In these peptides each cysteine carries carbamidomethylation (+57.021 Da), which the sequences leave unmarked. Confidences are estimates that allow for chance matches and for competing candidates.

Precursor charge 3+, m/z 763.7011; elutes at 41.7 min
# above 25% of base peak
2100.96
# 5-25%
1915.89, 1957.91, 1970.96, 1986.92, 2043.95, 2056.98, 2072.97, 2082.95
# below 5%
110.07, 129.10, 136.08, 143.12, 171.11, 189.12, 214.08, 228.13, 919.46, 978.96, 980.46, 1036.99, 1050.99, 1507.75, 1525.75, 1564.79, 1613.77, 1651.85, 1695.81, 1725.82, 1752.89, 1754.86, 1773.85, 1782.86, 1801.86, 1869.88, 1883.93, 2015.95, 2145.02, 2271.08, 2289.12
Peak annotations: 189.12 y2 | 919.46 y11 | 1651.85 y17 | 1752.89 y18 | 1883.93 y19 | 1970.96 y20 | 2145.02 y22 | 980.46 b10 | 1613.77 b15 | 1801.86 b17 | 1915.89 b19 | 1986.92 b20 | 2043.95 b21 | 2100.96 b22 | 1050.99 b22++ | 171.11 y2-H2O | 228.13 y3-H2O | 214.08 b3-H2O | 2082.95 b22-H2O | 1773.85 a17 | 2015.95 a21 | 2072.97 a22 | 136.08 Imm-Y
Sequence: GSSSSMTSRVYQVSRTSGGAGGLG 99%
Modified residues: none; Molecular formula: C91H153N31O36S; Theoretical neutral mass: 2288.0815 Da; Share of listed intensity explained: 81%; From protein: Desmin (Des, P31001); Organism: Mus musculus; Observed mass: 2288.081 Da; Stretches of unproven order: G1-S2, S8-V10, Y11-V13, S14-R15, T16-S17, L23-G24

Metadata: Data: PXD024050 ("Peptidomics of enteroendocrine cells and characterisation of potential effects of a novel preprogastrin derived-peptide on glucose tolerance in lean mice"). The analysed material came from Mus musculus. A protease was not used on the sample before the peptides were measured. Analysis was carried out on Q Exactive.